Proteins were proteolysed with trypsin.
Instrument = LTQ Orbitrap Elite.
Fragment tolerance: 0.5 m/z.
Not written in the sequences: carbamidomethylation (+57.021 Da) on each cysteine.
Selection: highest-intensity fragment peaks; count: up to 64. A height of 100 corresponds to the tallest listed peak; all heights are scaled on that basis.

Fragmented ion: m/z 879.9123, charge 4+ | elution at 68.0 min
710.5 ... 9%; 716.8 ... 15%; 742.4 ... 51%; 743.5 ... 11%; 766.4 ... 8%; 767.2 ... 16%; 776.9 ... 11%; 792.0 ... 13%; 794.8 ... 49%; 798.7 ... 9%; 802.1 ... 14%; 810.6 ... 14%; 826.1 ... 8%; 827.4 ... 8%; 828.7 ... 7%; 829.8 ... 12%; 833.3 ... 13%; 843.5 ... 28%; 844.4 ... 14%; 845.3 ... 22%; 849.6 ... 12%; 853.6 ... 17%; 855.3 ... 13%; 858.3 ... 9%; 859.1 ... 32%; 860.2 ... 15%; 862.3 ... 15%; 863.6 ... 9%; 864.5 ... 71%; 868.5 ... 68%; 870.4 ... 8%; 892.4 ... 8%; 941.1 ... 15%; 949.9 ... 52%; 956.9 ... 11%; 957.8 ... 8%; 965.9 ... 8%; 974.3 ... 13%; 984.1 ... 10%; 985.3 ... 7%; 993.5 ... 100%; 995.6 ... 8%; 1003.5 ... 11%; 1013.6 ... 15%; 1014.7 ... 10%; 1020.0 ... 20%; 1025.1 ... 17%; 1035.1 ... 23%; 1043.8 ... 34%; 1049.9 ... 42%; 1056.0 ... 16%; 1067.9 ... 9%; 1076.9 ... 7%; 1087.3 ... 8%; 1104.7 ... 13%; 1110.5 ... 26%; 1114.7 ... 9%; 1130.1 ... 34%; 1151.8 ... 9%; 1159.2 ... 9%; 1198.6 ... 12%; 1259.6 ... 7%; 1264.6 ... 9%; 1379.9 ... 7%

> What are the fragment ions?
742.4 [y6+], 843.5 [y7+ +T], 1013.6 [y9+ +GL], 1114.7 [y10+ +T], 794.8 [y15++], 949.9 [y17++ +YF], 1049.9 [y19++ +LS], 1259.6 [b11+], 710.5 [b12++ +C], 810.6 [b14++ +LS], 965.9 [b16++ +YF], 1043.8 [b18++ +GV], 1087.3 [b19++ +S], 1151.8 [b20++ +E], 995.6 [y9-H2O+], 743.5 [y6+ isotope], 844.4 [y7+ isotope], 1014.7 [y9+ isotope]

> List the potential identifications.
[Acetyl]-M[Oxidation]EAAHSKSTEECLSYFGVSETTGLTPDQVKR
Probability: 98%
Not ruled out: nothing close

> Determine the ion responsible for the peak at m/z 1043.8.
Ion: b18++. m/z: 1043.8. Corresponds to the first 18 residues (MEAAHSKSTEECLSYFGV), charge 2+.